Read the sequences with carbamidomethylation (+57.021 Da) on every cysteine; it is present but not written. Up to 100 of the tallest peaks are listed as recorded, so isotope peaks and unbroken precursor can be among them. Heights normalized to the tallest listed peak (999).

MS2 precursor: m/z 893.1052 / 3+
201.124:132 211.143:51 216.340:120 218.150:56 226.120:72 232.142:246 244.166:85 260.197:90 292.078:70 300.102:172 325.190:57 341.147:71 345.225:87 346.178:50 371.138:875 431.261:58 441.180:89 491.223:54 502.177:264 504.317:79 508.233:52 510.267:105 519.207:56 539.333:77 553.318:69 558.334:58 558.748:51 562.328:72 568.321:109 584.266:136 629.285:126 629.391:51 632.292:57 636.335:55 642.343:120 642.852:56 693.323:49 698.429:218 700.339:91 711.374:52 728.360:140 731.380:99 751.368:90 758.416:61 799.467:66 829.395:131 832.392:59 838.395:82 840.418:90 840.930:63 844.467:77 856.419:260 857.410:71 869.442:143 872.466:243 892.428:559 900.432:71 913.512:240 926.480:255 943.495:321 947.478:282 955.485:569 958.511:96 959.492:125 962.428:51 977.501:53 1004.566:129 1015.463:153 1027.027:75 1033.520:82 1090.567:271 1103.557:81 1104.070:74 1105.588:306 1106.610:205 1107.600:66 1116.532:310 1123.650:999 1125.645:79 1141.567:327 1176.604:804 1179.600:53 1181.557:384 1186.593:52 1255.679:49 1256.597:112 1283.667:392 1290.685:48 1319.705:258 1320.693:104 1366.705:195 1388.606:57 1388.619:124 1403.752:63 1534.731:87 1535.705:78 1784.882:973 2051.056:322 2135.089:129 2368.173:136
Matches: {"LSTHATSMADTSANLAFNLYHNVAK": "99%"}
Calculated monoisotopic mass: 2676.2966 Da; Precursor mass error: -1.1 ppm; Explained intensity: 15%; From protein: Serpin H1b isoform X1 (serpinh1b, A0AC58HA26); Measured neutral mass: 2676.294 Da
Ion assignments: 1176.60 -> y10; 1105.59 -> y9; 1015.46 -> b10; 201.12 -> b2; 829.40 -> b8; 568.32 -> y5; 510.27 -> b5; 731.38 -> y6; 958.51 -> y8; 844.47 -> y7; 900.43 -> b9; 1403.75 -> y12; 431.26 -> y4; 1388.61 -> b14; 218.15 -> y2; 508.23 -> b10(2+); 558.75 -> b11(2+)

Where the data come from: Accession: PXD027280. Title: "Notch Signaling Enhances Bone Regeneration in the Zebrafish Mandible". Origin (species): Danio rerio. Recorded for this sample: material: regenerating mandible tissue. Protein cleavage by trypsin. Acquisition was done on Q Exactive HF. Multiply charged fragments may be listed at their singly charged m/z, since the data were charge-deconvoluted.